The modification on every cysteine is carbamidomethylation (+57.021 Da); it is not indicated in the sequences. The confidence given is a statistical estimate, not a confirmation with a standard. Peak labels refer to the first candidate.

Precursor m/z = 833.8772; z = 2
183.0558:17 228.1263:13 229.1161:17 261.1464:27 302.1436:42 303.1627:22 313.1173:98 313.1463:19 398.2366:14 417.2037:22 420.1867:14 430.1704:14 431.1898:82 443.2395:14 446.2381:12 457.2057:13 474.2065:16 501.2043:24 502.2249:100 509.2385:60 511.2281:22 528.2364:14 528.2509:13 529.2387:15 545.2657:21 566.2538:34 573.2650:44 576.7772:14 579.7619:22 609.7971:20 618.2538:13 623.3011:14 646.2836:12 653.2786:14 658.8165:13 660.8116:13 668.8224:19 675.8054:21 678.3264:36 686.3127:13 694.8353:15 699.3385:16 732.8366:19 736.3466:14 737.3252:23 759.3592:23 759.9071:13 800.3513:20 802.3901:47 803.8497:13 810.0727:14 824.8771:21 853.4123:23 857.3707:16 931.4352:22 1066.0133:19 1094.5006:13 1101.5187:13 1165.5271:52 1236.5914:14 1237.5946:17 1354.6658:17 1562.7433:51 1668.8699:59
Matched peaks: 502.2249 -> b5; 313.1173 -> y2; 431.1898 -> b4; 509.2385 -> y4; 1165.5271 -> y10; 802.3901 -> y7; 573.2650 -> b6; 566.2538 -> y5; 501.2043 -> int(AYEH); 759.3592 -> b14^2+; 579.7619 -> b11^2+; 931.4352 -> y8; 824.8771 -> parent-H2O^2+; 668.8224 -> b13-H2O^2+; 732.8366 -> y13^2+; 229.1161 -> int(VE); 1354.6658 -> b13; 1237.5946 -> y11 M+1; 529.2387 -> int(YEHV); 430.1704 -> int(YEH); 736.3466 -> b7; 1236.5914 -> y11; 457.2057 -> y8-H2O^2+; 1101.5187 -> b10; 1094.5006 -> y9
Top candidate: AMVEAAYEHVGPVYM
Confidence in the match: 0.99
Also possible: n/a
Monoisotopic mass: 1665.7531 Da
Precursor error: -7.9 ppm
Cleavages seen: 10 of 14
Stretches of unproven order: A1-M2, V3-E4, H9-V10, P12-V13

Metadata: The protease used was trypsin.